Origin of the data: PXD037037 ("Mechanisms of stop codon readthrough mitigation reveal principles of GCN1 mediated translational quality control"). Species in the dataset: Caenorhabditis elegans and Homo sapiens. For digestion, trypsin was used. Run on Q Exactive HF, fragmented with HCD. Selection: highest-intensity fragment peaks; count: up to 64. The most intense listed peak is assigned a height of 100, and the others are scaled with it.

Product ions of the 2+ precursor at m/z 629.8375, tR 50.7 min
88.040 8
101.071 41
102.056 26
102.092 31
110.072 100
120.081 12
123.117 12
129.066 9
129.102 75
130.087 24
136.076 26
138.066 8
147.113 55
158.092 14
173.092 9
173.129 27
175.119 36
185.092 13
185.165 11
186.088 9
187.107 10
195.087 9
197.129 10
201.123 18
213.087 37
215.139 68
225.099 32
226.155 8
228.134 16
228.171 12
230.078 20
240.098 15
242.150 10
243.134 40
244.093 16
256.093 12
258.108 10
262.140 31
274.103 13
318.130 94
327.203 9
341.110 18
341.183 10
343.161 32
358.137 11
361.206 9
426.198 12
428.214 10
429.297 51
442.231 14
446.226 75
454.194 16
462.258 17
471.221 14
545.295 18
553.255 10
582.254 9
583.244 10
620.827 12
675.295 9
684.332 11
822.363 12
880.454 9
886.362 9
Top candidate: HSSTASLITVDK [99%]
Modified residues: none; Molecular formula: C53H91N15O20; Calculated mass: 1257.6565 Da; Precursor mass error: +3.1 ppm; Bond coverage: 6 of 11; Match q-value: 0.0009; Source protein: Probable DNA polymerase delta small subunit (F12F6.7, Q19366); Protein positions: 262-273; Measured neutral mass: 1257.660 Da
Ions assigned:
147.113 y1 +K
262.140 y2 +D
361.206 y3 +V
462.258 y4 +T
225.099 b2 +HS
684.332 b7
129.102 y1-18
130.087 y1-17
880.454 b9-18
620.827 precursor-18^2+
88.040 immonium D
110.072 immonium H